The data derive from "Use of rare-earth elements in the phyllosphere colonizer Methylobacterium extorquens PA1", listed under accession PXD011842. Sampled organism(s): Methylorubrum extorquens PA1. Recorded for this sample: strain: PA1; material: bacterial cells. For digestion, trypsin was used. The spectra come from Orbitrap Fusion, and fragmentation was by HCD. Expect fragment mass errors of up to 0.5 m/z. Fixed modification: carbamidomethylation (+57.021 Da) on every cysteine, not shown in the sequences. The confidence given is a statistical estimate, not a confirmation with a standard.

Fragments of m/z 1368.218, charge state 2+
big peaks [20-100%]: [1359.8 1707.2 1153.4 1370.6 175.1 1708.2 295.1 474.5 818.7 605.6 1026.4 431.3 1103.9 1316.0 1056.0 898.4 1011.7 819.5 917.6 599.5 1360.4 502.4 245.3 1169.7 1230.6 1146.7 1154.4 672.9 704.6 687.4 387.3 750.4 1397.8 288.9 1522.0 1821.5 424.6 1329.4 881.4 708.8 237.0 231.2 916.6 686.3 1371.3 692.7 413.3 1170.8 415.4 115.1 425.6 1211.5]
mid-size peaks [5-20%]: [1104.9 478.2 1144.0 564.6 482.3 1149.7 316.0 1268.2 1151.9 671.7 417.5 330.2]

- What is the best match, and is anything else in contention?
  SLDDVGVTELPVLDIDHVNVGPYIR (very strong)

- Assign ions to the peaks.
  175.1 y1 | 605.6 y5 | 704.6 y6 | 818.7 y7 | 917.6 y8 | 1169.7 y10 | 1397.8 y12 | 1707.2 y15 | 1103.9 y20²⁺ | 1153.4 y21²⁺ | 1268.2 y23²⁺ | 316.0 b3 | 431.3 b4 | 686.3 b7 | 916.6 b9 | 687.4 y6-NH3 | 413.3 b4-H2O | 898.4 b9-H2O | 1011.7 b10-H2O | 502.4 a5 | 819.5 y7 M+1 | 1170.8 y10 M+1 | 1708.2 y15 M+1